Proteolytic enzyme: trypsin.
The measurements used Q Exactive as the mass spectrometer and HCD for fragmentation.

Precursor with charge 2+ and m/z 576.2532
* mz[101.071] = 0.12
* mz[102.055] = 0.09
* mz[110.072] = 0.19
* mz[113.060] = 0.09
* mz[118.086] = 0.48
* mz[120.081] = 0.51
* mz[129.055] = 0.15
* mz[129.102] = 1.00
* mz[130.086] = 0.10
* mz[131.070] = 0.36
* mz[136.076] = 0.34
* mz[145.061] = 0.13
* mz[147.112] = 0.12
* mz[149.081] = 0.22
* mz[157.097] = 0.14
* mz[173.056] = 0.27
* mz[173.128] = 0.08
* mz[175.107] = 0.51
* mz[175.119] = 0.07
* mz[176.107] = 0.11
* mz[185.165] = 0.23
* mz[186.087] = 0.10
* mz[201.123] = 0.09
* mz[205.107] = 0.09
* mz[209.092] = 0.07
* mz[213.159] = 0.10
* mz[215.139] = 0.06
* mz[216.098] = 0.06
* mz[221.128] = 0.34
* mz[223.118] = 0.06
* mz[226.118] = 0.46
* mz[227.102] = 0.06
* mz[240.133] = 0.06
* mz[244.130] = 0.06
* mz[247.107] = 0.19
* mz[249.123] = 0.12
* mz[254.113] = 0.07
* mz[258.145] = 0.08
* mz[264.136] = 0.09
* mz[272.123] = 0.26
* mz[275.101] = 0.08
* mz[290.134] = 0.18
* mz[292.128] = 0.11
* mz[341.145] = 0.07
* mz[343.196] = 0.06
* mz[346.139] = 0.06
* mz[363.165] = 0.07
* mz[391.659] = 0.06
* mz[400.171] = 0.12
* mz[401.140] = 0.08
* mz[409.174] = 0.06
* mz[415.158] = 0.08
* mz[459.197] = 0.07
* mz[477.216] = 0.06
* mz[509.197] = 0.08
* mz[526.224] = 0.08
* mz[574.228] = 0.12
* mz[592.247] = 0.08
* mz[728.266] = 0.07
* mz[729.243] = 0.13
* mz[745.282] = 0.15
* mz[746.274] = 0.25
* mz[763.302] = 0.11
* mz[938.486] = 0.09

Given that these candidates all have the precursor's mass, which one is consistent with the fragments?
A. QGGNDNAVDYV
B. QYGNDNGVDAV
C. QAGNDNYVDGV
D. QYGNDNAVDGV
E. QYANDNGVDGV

E.

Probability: 99%
Peak annotations: 101.071 (a1), 118.086 (y1), 136.076 (immonium Y), 157.097 (y2-H2O), 175.107 (y2), 264.136 (a2), 272.123 (y3-H2O), 275.101 (b2-NH3), 290.134 (y3), 292.128 (b2), 346.139 (b3-NH3), 363.165 (b3), 401.140 (int. NDNG), 415.158 (int. ANDN), 459.197 (b4-H2O), 477.216 (b4), 574.228 (b5-H2O), 592.247 (b5), 745.282 (b7-H2O), 746.274 (b7-NH3), 763.302 (b7)